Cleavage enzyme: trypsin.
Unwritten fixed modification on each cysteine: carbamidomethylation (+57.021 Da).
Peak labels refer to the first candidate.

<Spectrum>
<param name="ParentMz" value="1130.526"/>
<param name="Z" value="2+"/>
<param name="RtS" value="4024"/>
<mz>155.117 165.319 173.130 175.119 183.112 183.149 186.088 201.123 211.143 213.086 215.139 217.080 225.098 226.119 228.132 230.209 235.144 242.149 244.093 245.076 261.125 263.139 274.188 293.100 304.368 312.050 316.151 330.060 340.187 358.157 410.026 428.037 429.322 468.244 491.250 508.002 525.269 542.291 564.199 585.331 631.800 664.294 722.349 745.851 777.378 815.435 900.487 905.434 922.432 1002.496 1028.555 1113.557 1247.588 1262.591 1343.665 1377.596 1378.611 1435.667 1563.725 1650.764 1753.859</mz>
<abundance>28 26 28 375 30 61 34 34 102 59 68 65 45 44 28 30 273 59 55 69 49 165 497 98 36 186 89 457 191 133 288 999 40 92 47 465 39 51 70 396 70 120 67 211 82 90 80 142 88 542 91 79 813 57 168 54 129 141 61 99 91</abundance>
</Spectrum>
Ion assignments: 175.119 -> y(1), 274.188 -> y(2), 722.349 -> y(6), 922.432 -> y(8), 1247.588 -> y(11), 1378.611 -> y(12), 1435.667 -> y(13), 1563.725 -> y(14), 245.076 -> b(2), 358.157 -> b(3), 217.080 -> a(2), 340.187 -> int ELP, 468.244 -> int PLEQ, 525.269 -> int PLEQG
Peptide call: DELPLEQGMPEVAEGEFDVR (99%)
Calculated mass: 2259.0365 Da
Backbone bonds with an ion: 10 of 19
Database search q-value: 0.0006
Precursor neutral mass: 2259.037 Da
Order taken from the database: D1-E2, P4-E6, P10-V12, A13-E14, G15-D18